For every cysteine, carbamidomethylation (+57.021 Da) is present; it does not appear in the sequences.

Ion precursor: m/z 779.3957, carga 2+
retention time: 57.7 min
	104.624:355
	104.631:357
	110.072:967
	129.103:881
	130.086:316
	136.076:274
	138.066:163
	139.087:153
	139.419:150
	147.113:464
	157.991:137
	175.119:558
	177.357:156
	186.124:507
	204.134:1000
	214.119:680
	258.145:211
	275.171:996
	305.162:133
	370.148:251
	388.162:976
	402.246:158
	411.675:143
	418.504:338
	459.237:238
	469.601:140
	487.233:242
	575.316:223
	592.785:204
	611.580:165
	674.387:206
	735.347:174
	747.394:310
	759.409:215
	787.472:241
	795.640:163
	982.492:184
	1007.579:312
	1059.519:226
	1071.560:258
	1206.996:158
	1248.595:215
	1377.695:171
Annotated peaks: 147.11 (y1 +K); 204.13 (y2 +G); 275.17 (y3 +A); 575.32 (y6 +SNV); 674.39 (y7 +V); 787.47 (y8 +L); 1071.56 (y10 +M[+15.9949]H); 388.16 (b3 +YSH); 487.23 (b4 +V); 592.79 (b10(2+)); 129.10 (y1-18); 130.09 (y1-17); 186.12 (y2-18); 258.15 (y3-17); 1377.70 (y13-17); 370.15 (b3-18); 459.24 (a4); 747.39 (precursor-64(2+)); 214.12 (internal NV); 110.07 (imm(H)); 136.08 (imm(Y))
Call: YSHVM[+15.9949]HLVSNVAGK
Assignment confidence: confident, 99%
Mass error: -0.1 ppm
Matched intensity: 67%
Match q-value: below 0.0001
Protein match: Anthranilate synthase component 1 (trpE, A0ABR4RLE2)
Species: Bordetella bronchiseptica
Order taken from the database: Y1-H3, M5-H6, S9-N10

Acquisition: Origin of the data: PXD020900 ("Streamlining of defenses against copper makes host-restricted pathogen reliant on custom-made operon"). Species: Bordetella bronchiseptica. Recorded for this sample: material: cells; medium: Stainer-Scholte medium. The enzyme used for digestion was trypsin. Recorded on Q Exactive.